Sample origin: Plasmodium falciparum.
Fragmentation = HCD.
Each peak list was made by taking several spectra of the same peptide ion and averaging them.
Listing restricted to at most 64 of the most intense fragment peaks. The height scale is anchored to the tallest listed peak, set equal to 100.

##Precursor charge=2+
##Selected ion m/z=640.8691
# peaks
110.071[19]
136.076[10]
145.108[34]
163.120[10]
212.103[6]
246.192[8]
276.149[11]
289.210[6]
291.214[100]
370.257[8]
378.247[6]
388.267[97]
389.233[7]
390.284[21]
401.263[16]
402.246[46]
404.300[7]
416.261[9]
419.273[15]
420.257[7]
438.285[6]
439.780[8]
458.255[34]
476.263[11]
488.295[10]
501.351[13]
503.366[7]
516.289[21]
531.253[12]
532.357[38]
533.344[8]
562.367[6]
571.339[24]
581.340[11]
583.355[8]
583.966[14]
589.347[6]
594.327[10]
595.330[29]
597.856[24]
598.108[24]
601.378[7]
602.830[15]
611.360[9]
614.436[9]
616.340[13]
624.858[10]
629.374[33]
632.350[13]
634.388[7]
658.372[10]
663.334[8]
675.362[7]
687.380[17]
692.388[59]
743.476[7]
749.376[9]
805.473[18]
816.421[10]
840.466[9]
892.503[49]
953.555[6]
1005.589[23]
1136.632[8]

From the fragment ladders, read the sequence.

For precursor m/z 640.8691 and charge 2+: neutral mass 1279.724 Da.

y ions, from the C-terminus, starting at water plus a proton (19.018):
y1 291.214: +272.196 = K(+144.10)
y2 419.273: +128.059 = Q
y3 532.357: +113.084 = L/I
y? 692.388: +160.031 = a gap that fits C + G (order open)
y? 805.473: +113.085 = L/I
y? 892.503: +87.030 = S
y? 1005.589: +113.086 = L/I
From the final y ion to the full peptide (MH+): 275.14 = M with the terminal +144.10

b ions, from the N-terminus, starting at a proton (1.007):
b1 276.149: +275.142 = M with the terminal +144.10
b2 389.233: +113.084 = L/I
b3 476.263: +87.030 = S
b4 589.347: +113.084 = L/I
b? 749.376: +160.029 = a gap that fits C + G (order open)
Final b -> MH+ less water: 513.34 = an unread stretch

From these steps alone: (itraq4)-MLSL<160.029>LQK(itraq4). L is written for L/I.

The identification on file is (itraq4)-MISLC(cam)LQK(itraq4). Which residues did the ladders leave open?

The gap of 160.029 is C(cam), calculated 160.031.
Total: 1279.724 Da calculated, 1279.724 Da from the precursor.

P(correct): 99%
Matched peaks: 145.108 is intact tag, 276.149 is b_1, 291.214 is y_1, 389.233 is b_2, 401.263 is y_2-H2O, 402.246 is y_2-NH3, 419.273 is y_2, 458.255 is b_3-H2O, 476.263 is b_3, 532.357 is y_3, 571.339 is b_4-H2O, 589.347 is b_4, 632.350 is p-NH3(2+), 675.362 is y_4-NH3, 692.388 is y_4, 749.376 is b_5, 805.473 is y_5, 892.503 is y_6, 1005.589 is y_7